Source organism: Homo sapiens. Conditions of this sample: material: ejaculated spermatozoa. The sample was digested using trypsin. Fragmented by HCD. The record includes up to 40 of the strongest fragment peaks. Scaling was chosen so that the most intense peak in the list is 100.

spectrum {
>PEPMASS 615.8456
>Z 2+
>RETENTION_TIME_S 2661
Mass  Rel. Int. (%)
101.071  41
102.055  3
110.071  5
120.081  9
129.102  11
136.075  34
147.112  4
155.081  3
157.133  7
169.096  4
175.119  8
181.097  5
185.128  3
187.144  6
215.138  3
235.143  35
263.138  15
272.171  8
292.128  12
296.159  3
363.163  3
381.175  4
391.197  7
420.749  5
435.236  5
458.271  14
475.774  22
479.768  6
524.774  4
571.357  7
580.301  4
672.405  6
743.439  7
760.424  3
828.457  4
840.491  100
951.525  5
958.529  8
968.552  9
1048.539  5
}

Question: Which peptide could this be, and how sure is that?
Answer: VYQPATISVPR
Confidence: confident
Could also be: none in contention

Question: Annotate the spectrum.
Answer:
y8+: 840.49
imm Q: 101.07
a2+: 235.14
imm Y: 136.08
y9-H2O++: 475.77
b2+: 263.14
y4+: 458.27
YQ internal: 292.13
y9+: 968.55
y1+: 175.12
y2+: 272.17
y5+: 571.36
b3+: 391.20
y7+: 743.44
TI-CO internal: 187.14
y6+: 672.41
y8++: 420.75
y9-NH3+: 951.53
PA internal: 169.10
TI internal: 215.14

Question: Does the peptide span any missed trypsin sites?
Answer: It has none.